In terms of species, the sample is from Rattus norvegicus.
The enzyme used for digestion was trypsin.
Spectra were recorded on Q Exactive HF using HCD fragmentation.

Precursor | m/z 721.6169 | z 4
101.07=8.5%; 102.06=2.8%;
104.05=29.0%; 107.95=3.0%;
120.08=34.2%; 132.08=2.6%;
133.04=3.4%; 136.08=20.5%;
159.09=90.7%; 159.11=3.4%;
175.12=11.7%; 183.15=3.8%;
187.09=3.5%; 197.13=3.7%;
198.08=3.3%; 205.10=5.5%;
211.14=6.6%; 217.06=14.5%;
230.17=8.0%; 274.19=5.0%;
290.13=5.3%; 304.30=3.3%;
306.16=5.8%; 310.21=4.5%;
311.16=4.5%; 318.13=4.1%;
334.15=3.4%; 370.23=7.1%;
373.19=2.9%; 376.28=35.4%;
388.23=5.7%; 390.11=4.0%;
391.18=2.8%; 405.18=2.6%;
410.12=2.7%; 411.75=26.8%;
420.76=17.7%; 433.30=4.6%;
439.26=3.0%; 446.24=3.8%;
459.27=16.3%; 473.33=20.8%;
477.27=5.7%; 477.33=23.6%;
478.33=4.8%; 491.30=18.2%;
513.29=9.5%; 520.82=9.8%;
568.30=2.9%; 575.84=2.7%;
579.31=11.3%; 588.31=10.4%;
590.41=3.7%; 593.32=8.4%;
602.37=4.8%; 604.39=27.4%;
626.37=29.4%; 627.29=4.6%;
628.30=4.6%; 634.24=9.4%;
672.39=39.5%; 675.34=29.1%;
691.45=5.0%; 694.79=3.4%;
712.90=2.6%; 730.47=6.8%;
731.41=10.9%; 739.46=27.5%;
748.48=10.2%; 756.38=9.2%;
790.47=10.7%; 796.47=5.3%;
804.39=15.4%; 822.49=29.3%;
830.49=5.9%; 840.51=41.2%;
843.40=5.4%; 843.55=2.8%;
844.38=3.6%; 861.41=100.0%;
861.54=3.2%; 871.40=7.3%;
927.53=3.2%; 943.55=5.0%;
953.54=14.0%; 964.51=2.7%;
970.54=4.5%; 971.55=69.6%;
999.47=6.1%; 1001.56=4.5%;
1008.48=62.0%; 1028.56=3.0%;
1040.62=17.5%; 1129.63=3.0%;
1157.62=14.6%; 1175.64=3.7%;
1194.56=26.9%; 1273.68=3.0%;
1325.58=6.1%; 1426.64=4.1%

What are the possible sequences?
(tmt)-TDFYDQC(cam)NDVGLMAYLGTITK(tmt)
Confidence in the match: secure, 99%
Next best: none close

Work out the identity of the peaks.
101.07: imm(Q), 104.05: imm(M), 120.08: imm(F), 133.04: imm(C(cam)), 136.08: imm(Y), 230.17: tag ion, 376.28: y1, 446.24: b2, 477.33: y2, 590.41: y3, 593.32: b3, 691.45: y4, 730.47: y5-H2O, 748.48: y5, 756.38: b4, 843.55: y6-H2O, 871.40: b5, 999.47: b6
Another precursor seems to contribute: (tmt)-GPELLTMWFGESEANVR, charge 3, m/z 722.37; its peaks: 175.12: y1, 274.19: y2, 388.23: y3, 459.27: y4, 513.29: b3, 588.31: y5, 626.37: b4, 675.34: y6, 739.46: b5, 804.39: y7, 840.51: b6, 861.41: y8, 971.55: b7, 1008.48: y9, 1157.62: b8, 1194.56: y10, 1426.64: y12